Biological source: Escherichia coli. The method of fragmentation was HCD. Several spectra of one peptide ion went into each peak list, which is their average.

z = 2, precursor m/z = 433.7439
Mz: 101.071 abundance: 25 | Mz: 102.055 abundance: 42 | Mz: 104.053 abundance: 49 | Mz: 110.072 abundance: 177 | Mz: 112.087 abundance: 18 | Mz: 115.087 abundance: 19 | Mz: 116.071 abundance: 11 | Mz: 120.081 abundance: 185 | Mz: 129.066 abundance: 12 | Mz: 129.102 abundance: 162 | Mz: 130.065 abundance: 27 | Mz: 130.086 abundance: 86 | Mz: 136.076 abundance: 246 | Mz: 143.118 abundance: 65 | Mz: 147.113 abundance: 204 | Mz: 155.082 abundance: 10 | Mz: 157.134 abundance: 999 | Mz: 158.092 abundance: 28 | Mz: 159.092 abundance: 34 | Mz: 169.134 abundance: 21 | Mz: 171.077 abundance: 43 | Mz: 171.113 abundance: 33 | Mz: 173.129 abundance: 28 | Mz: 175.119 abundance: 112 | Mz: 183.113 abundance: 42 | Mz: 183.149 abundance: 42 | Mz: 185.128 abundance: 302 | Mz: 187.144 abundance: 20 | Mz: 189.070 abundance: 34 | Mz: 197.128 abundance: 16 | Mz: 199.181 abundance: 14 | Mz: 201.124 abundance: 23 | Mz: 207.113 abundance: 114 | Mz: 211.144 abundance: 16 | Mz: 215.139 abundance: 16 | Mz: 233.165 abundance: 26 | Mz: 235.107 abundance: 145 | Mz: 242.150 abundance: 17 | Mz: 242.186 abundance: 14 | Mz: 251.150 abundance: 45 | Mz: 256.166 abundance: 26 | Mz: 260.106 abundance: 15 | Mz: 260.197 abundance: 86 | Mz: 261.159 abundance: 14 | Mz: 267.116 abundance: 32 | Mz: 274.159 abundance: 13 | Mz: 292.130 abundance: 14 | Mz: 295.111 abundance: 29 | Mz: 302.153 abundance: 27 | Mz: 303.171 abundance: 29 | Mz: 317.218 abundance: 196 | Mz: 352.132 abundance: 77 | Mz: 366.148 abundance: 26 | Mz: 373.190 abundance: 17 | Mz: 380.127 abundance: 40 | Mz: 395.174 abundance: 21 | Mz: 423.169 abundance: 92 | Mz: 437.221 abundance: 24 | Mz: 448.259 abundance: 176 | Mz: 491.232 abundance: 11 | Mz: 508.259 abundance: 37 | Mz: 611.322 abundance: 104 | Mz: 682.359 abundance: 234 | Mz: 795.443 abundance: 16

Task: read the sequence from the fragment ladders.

A neutral mass of 865.473 Da follows from the precursor at m/z 433.7439 with charge 2+.

y series, C-terminal end first, starting from the mass of water plus a proton (19.018):
y1 147.113: +128.095 = K
y2 260.197: +113.084 = L/I
y3 317.218: +57.021 = G
y4 448.259: +131.041 = M
y5 611.322: +163.063 = Y
y6 682.359: +71.037 = A
y7 795.443: +113.084 = L/I
Delta (MH+ - last y): 71.04 = A

Series: b; read from: N-terminus; start: a proton (1.007):
b2 185.128: +184.121 = a gap that may be A + L/I (this step gives no order)
b3 256.166: +71.038 = A

Matched peptide: ALAYMGLK. Calculated mass: 865.473 Da. Note that the steps do not separate L from I.

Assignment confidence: 99%
Peak annotations: y1 at 147.113 | y2 at 260.197 | y3 at 317.218 | y4 at 448.259 | y5 at 611.322 | y6 at 682.359 | y7 at 795.443 | b2 at 185.128 | b3 at 256.166 | y1-H2O at 129.102 | y1-NH3 at 130.086 | y2-H2O at 242.186 | a2 at 157.134 | internal GL-CO at 143.118 | internal GL at 171.113 | internal MG at 189.070 | internal AY-CO at 207.113 | internal AY at 235.107 | internal YM-CO at 267.116 | internal YM at 295.111 | internal MGL at 302.153 | internal YMG at 352.132 | internal AYM at 366.148 | internal AYMG at 423.169 | Imm-M at 104.053 | Imm-Y at 136.076